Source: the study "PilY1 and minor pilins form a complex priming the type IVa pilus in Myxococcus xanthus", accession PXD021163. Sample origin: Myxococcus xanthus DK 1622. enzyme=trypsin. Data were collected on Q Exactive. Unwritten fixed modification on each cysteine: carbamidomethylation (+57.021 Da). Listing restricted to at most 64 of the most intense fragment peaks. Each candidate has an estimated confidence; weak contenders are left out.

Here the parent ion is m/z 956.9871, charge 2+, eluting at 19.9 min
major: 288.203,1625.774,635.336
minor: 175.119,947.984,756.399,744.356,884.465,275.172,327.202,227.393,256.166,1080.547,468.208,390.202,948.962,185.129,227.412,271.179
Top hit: LAAAAMDATGRQPAAGGDIR 0.90
Chemical formula: C78H133N27O27S; Theoretical neutral mass: 1911.9585 Da; Intensity explained: 93%; Source protein: ATP synthase subunit c (atpE, Q1DF99); Residues: 29-48; Species: Myxococcus xanthus; Neutral mass: 1911.960 Da
Assigned peaks: y1 175.119; b2 185.129; b3 256.166; y2-NH3 271.179; y2 288.203; b4 327.202; y13²⁺ 635.336; y8 756.399; y9 884.465; prec-H2O²⁺ 947.984; y11-NH3 1080.547; b18 1625.774